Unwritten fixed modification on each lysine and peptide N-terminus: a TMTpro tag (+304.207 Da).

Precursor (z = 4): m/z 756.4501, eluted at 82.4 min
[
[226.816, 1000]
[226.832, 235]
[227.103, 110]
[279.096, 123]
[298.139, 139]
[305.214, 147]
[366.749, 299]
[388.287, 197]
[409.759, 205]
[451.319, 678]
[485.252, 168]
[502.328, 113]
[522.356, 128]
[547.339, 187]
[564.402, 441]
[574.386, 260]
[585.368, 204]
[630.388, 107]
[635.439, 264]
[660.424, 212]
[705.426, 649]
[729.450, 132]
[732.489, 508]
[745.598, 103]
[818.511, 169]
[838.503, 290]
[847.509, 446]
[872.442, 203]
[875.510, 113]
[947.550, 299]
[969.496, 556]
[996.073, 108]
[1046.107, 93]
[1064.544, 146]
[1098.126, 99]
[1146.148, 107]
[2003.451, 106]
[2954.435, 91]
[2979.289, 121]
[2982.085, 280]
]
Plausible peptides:
- IGVMIEVGASKPEAVSNPALK | high, 99%
Modifications: only the fixed ones; Molecular formula: C117[13C]21H235N27[15N]6O38S; Calculated mass: 3021.7718 Da; Error: -0.2 ppm; Share of listed intensity explained: 50%; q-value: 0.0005; Source protein: Elongation factor Ts (tsf, P61331); Taxon: Bdellovibrio bacteriovorus; Precursor neutral mass: 3021.771 Da; Stretches of unproven order: I1-V3, V7-K11, P12-A14, V15-N17
Ions assigned: 227.10 -> int PE, 298.14 -> int PEA, 305.21 -> tag ion, 366.75 -> y4++, 451.32 -> y1, 564.40 -> y2, 574.39 -> b3, 635.44 -> y3, 705.43 -> b4, 732.49 -> y4, 818.51 -> b5, 838.50 -> b11-H2O++, 847.51 -> b11++, 947.55 -> b6, 996.07 -> b14++, 1146.15 -> b17++
Another precursor seems to contribute: ELLSQYDFPGDDTPIVR/3 at m/z 757.06, with 547.34 -> b2, 585.37 -> y5, 660.42 -> b3, 872.44 -> y8, 875.51 -> b5, 969.50 -> y9

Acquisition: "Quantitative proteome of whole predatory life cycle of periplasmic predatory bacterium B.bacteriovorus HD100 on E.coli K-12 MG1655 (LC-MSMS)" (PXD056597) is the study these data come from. organism=Bdellovibrio bacteriovorus HD100. Experimental condition: strain: HD100 and K-12 MG1655; material: cell pellet; genotype: wild type; medium: Ca/HEPES buffer. Protease: trypsin. Instrument used: Orbitrap Fusion Lumos.